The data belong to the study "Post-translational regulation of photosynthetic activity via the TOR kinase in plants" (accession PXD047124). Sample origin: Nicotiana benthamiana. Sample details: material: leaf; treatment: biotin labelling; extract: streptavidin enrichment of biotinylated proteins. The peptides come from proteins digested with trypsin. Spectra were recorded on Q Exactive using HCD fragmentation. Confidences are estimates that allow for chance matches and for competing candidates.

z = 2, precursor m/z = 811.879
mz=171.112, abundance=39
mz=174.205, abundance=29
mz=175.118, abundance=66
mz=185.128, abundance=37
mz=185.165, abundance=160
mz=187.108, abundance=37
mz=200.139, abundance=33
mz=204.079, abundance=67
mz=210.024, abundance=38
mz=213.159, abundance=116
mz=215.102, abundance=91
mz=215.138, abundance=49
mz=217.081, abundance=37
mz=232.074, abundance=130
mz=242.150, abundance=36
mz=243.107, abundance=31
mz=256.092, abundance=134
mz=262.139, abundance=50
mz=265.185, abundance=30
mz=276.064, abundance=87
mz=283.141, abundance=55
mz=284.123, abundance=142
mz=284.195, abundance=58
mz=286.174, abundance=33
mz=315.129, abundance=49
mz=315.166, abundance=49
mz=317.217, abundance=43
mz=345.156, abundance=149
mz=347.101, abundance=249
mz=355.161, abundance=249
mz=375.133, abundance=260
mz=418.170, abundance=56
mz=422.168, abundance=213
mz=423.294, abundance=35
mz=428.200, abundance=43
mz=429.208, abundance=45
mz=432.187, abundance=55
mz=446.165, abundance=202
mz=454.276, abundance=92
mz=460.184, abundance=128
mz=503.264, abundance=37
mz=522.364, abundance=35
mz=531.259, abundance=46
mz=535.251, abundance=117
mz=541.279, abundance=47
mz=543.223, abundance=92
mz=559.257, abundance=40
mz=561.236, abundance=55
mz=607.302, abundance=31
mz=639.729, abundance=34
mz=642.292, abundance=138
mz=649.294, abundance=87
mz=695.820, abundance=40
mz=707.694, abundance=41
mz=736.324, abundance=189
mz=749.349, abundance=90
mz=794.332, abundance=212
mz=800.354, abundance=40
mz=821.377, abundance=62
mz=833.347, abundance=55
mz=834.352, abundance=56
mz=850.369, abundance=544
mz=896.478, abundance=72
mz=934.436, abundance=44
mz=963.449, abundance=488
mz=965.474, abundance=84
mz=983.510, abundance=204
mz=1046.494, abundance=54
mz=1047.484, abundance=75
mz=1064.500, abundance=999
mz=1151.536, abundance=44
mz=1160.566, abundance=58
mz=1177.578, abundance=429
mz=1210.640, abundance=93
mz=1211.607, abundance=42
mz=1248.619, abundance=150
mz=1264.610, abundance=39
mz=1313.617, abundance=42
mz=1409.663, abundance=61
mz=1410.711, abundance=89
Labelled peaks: y9+ at 1064.50 | y7+ at 850.37 | y8+ at 963.45 | y10+ at 1177.58 | b3+ at 375.13 | int(DC[Carbamidomethyl]A) at 347.10 | y3+ at 422.17 | b4+ at 446.17 | y6+ at 736.32 | y11+ at 1248.62 | int(C[Carbamidomethyl]AL) at 345.16 | b6-H2O+ at 642.29 | int(C[Carbamidomethyl]A) at 232.07 | int(DC[Carbamidomethyl]AL) at 460.18 | y4+ at 535.25 | b2+ at 215.10 | int(DC[Carbamidomethyl]) at 276.06 | y5+ at 649.29 | int(C[Carbamidomethyl]A-CO) at 204.08 | y10-NH3+ at 1160.57 | y7-NH3+ isotope at 834.35 | a4+ at 418.17 | y7-NH3+ at 833.35 | y9-H2O+ at 1046.49 | y2+ at 262.14 | int(LT) at 215.14 | int(INS) at 315.17 | a5+ at 531.26 | int(INSN) at 429.21 | y12-H2O++ at 695.82 | b5+ at 559.26 | a2+ at 187.11 | int(AL) at 185.13 | int(ALT) at 286.17
Rank 1: VDC[Carbamidomethyl]ALTINSNLC[Carbamidomethyl]DK (99%)
Formula: C65H111N19O25S2 | Monoisotopic mass: 1621.7440 Da | Bonds covered: 11 of 13 | Observed mass: 1621.743 Da